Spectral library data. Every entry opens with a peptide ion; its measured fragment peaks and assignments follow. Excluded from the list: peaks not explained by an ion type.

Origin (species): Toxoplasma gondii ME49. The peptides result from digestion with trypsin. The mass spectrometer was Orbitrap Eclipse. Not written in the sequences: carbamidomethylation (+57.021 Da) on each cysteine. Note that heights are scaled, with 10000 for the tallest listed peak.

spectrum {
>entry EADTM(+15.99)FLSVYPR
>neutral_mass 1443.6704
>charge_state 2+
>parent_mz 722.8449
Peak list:
• 120.081 / 4971 <Imm-F>
• 175.119 / 2663 <y(1)>
• 272.173 / 2834 <y(2)>
• 435.234 / 2774 <y(3)>
• 621.336 / 8813 <y(5)>
• 734.421 / 5069 <y(6)>
• 881.491 / 10000 <y(7)>
• 964.523 / 2390 <y(8)-CH4SO>
}
Match probability: 0.99

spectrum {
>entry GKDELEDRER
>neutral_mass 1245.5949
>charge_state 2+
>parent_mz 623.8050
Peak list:
• 175.118 / 3108 <y(1)>
• 186.123 / 1115 <b(2)>
• 301.153 / 793 <b(3)>
• 304.162 / 1075 <y(2)>
• 409.211 / 1522 <y(6) 2+>
• 430.194 / 776 <b(4)>
• 443.236 / 721 <y(3)-NH3>
• 460.262 / 2986 <y(3)>
• 464.727 / 1346 <y(7)-H2O 2+>
• 473.733 / 10000 <y(7) 2+>
• 522.733 / 1437 <y(8)-NH3 2+>
• 531.247 / 2188 <y(8) 2+>
• 614.802 / 4126 <precursor-H2O 2+>
• 615.292 / 4873 <precursor-NH3 2+>
• 687.301 / 1108 <y(5)-NH3>
• 704.332 / 652 <y(5)>
• 787.345 / 2773 <b(7)>
• 800.384 / 892 <y(6)-NH3>
• 817.413 / 759 <y(6)>
• 1044.468 / 2729 <y(8)-NH3>
• 1072.489 / 2024 <b(9)>
}
Match probability: 0.99

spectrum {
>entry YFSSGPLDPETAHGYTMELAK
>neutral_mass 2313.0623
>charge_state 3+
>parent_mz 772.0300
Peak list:
• 120.080 / 3311 <Imm-F>
• 136.075 / 8247 <Imm-Y>
• 147.113 / 713 <y(1)>
• 218.150 / 1302 <y(2)>
• 283.144 / 10000 <a(2)>
• 311.139 / 3333 <b(2)>
• 326.171 / 2258 <PLD internal>
• 331.235 / 878 <y(3)>
• 383.194 / 1534 <GPLD internal>
• 398.169 / 823 <b(3)>
• 692.369 / 868 <y(6)>
• 715.343 / 823 <y(13)-H2O 2+>
• 724.351 / 7275 <y(13) 2+>
• 781.862 / 2091 <y(14) 2+>
• 886.931 / 2205 <y(16) 2+>
• 894.441 / 1068 <y(8)-H2O>
• 912.450 / 2452 <y(8)>
• 915.444 / 1656 <y(17) 2+>
• 958.961 / 691 <y(18) 2+>
• 959.463 / 1287 <y(18) 2+ isotope>
• 1002.476 / 2573 <y(19) 2+>
• 1049.510 / 2505 <y(9)>
• 1120.543 / 923 <y(10)>
• 1221.594 / 1043 <y(11)>
• 1447.692 / 5884 <y(13)>
• 1562.722 / 1107 <y(14)>
}
Match probability: 0.99